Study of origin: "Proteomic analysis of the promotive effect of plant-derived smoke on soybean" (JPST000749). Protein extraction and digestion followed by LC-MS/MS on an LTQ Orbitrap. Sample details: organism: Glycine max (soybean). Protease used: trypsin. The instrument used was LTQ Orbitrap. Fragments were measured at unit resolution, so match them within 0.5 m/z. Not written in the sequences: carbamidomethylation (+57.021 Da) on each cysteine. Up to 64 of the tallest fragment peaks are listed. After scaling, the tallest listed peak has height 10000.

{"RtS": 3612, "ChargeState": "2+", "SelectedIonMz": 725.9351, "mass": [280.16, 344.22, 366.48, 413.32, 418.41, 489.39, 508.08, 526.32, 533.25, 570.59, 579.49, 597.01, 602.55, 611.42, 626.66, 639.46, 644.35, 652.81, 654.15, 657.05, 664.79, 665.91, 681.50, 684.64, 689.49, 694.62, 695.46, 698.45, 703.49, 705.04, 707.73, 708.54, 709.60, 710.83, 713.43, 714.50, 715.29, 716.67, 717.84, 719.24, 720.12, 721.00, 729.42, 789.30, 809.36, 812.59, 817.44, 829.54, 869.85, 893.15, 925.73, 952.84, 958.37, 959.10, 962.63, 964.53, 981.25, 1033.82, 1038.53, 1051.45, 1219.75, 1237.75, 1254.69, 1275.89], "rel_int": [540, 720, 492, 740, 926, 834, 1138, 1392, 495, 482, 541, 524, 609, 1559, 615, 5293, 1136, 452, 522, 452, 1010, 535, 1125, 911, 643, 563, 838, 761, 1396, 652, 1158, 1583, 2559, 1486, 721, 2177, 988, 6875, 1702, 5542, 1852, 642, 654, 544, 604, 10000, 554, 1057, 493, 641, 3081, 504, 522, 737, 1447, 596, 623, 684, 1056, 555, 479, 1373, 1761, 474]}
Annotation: y4 418.41 | y5 489.39 | y6 602.55 | y8 812.59 | y9 925.73 | y10 1038.53 | y12 1254.69 | b4 413.32 | b5 526.32 | b6 639.46 | b9 962.63 | b10 1033.82 | y7-NH3 698.45 | y12-NH3 1237.75 | b3-H2O 280.16 | a6 611.42 | a7 708.54 | precursor-H2O(2+) 716.67
Shortlist: {"PVTDLLPLIASGVR": 0.99}
Matched intensity: 48% | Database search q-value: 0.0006